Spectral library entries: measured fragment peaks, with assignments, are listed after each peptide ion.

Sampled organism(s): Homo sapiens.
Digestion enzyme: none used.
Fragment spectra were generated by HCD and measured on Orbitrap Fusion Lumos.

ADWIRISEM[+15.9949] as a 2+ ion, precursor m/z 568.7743
110.072 5
120.081 8
129.102 11
136.076 18
141.066 20
149.027 6
159.077 19 a2
159.092 94 W immonium
166.053 81 y1
166.086 6
170.060 6
187.072 23 b2
187.086 9
213.087 10
259.075 7
272.176 14
274.118 8 int. DW-CO
277.085 32 y2-H2O
295.096 12 y2
302.114 8 int. DW
329.150 5
355.141 10 b3-H2O
373.151 25 b3
382.128 15 y3
404.241 5
435.230 6
443.743 9 y7-CH4SO++
456.274 7 int. WIR
458.223 8
467.229 17 y7-NH3++
475.743 12 y7++
485.772 6
495.213 8 y4
536.775 8 p-CH4SO++
587.316 23 y5-CH4SO
633.304 15 y5-H2O
642.337 40 b5
651.314 90 y5
656.388 8
700.399 26 y6-CH4SO
707.403 12
727.426 14 a6
746.387 17 y6-H2O
755.421 20 b6
757.435 5
764.398 100 y6
768.406 5
785.432 22
806.474 8
807.477 9
814.458 10 a7
824.444 5 b7-H2O
842.453 31 b7
886.479 26 y7-CH4SO
900.459 8
910.469 12
932.466 9 y7-H2O
943.500 21 a8
950.477 61 y7
953.489 7 b8-H2O
971.495 63 b8
1001.507 6 y8-CH4SO
1009.536 5
1065.503 14 y8
Probability correct: 0.99

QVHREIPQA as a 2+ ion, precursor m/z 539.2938
110.071 13 H immonium
127.087 17
129.102 24
136.062 13
136.076 10
152.057 19
155.081 16
178.216 23
182.128 11
200.139 21 a2
210.123 10 b2-H2O
214.082 14
218.114 12 y2
226.118 68 int. PQ
226.130 9
284.049 10
298.139 32 y3-NH3
299.062 13
300.062 14
301.058 16
304.177 18
315.166 86 y3
317.158 14 b5-NH3++
342.141 11
359.703 14
373.210 12 b6-H2O++
373.701 21 b6-NH3++
377.228 13
381.207 9
382.214 18 b6++
418.035 19
419.219 13
419.554 9
430.742 10 b7++
471.767 13
472.757 9
485.764 23 b8-H2O++
489.792 11
495.226 12
495.727 13
506.105 10
515.266 10
515.769 10
521.781 12
522.233 10
522.276 11 int. VHRE
530.289 58 p-H2O++
543.775 23
579.294 15
627.822 17
628.323 18
650.340 23 b5
656.332 25
668.336 9
713.398 14 y6
718.399 16
735.427 33 a6
745.411 25 b6-H2O
746.395 72 b6-NH3
763.420 100 b6
795.413 18
850.452 51 y7
852.433 17
923.474 11
Probability correct: 0.99

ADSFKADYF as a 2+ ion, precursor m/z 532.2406
115.087 7
120.081 86 F immonium
129.102 40
132.102 11
136.076 51 Y immonium
141.066 38
143.118 9
159.076 31 a2
166.086 100 y1
187.071 38 b2
200.103 11
201.123 6
207.113 6
216.123 10
223.156 7
229.118 8
243.134 15
251.103 7
251.150 7
256.092 6 b3-H2O
263.139 7
274.103 8 b3
276.170 6 int. FK
279.171 6
315.166 8 int. KAD
329.149 9 y2
350.134 6 int. DSF
375.167 8
416.230 7
417.763 8
434.240 9 int. SFKA
435.284 7
440.264 9
475.278 6
478.230 20 int. DSFK
504.293 8
549.267 25 b5
602.292 8 b6-H2O
620.302 8 b6
625.297 10 y5-H2O
634.889 16
643.309 20 y5
664.293 8
684.335 8
694.320 6
712.330 29
717.321 14 b7-H2O
735.331 38 b7
784.471 10
790.377 13 y6
802.433 8
809.343 6
813.483 19
821.482 6
827.354 8
834.521 6
859.394 6 y7-H2O
870.400 9 a8
877.409 36 y7
880.382 14 b8-H2O
892.491 6
898.395 20 b8
934.576 6
992.434 8 y8
Probability correct: 0.99

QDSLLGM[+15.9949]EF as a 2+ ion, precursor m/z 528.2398
120.081 73 F immonium
129.102 20
132.102 11
136.076 45
165.055 29
166.086 65 y1
173.128 10
175.108 10
181.061 10
182.081 100
187.108 23
187.144 19
197.128 9
199.071 9
199.180 12
201.124 12
202.107 9
203.103 23
205.064 21
215.139 19
216.098 68 a2
231.113 21
244.093 11 b2
245.150 17
265.118 17
277.086 11
277.118 62 y2-H2O
283.128 80
285.181 12
295.129 15 y2
298.140 9
310.213 16
313.115 12 b3-H2O
322.140 9
327.228 15
328.224 11
329.183 22
331.125 16 b3
334.107 29 int. GM[+15.9949]E
348.156 18
384.178 12
398.204 9
399.189 10
404.695 12
412.219 35
426.199 17 b4-H2O
429.235 9 int. DSLL
430.229 25
444.209 18 b4
461.240 9
487.236 13
525.303 46
539.284 10 b5-H2O
543.315 21
596.303 23 b6-H2O
597.296 9
608.342 9
614.315 21 b6
626.354 13
638.386 15
709.390 10
739.433 19
788.455 21
841.457 17
Probability correct: 0.99

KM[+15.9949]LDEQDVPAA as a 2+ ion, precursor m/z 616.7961
110.071 2
120.081 2
127.087 3
129.102 8
141.102 15 int. PA-CO
143.082 2 y2-H2O
145.097 3
152.057 2
155.082 3
161.092 4 y2
169.097 37 int. PA
171.076 4
187.108 10
226.119 1
229.118 1 int. LD
240.134 3 y3-H2O
244.093 2 int. QD
258.111 1
258.145 100 y3
357.214 1 y4
373.135 1 int. DEQ
381.178 2 b6++
389.224 2 b3
415.201 2
438.692 5 b7++
440.251 2 b4-CH4SO
474.231 2
488.163 2 int. DEQD
500.292 2
504.249 3 b4
525.750 2
528.285 2
571.296 2
584.806 2
587.231 2
589.348 3
598.369 2
601.250 1
603.313 2
633.296 2 b5
650.320 1
695.420 3
697.354 2 b6-CH4SO
700.313 3
761.347 4 b6
812.378 9 b7-CH4SO
842.432 2
858.359 2 b7-H2O
859.357 2 b7-NH3
865.437 1
866.424 2
876.376 29 b7
883.454 6
893.437 4
894.427 5
911.447 28 b8-CH4SO
947.450 8 a8
954.499 1
957.435 5
958.426 8 b8-NH3
975.445 47 b8
982.491 2
1046.491 5
1060.511 2
Probability correct: 0.98

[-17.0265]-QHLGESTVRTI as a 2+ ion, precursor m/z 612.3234
110.071 2 H immonium
120.081 3
127.087 1
129.102 8
136.076 2
155.082 2
171.077 3
221.103 23 a2
226.119 2
233.150 2 y2
249.098 100 b2
263.069 2
279.145 1
300.155 2 int. LGE
313.122 2
318.145 1 b6++
334.188 7 a3
336.166 2
355.071 1
357.067 2
362.182 31 b3
389.251 8 y3
419.204 14 b4
428.149 2
488.319 5 y4
496.252 7 b9++
520.253 6 a5
532.779 1
537.770 1 b10-H2O++
546.775 6 b10++
548.245 17 b5
555.781 3
556.811 2 y10++
557.305 1
584.315 1
589.368 11 y5
594.263 1
594.315 2
594.814 2
603.317 14 p-H2O++
617.267 2 b6-H2O
630.324 3
635.278 4 b6
658.390 2 y6-H2O
676.399 44 y6
700.303 3
718.315 3 b7-H2O
731.366 2
743.405 1
749.383 3
787.435 2 y7-H2O
794.389 2
797.401 1
805.443 17 y7
817.386 2 b8-H2O
818.437 1
844.455 6 y8-H2O
862.464 99 y8
945.475 1
946.482 2
957.541 3 y9-H2O
975.548 50 y9
981.456 1
991.497 2 b9
Probability correct: 0.99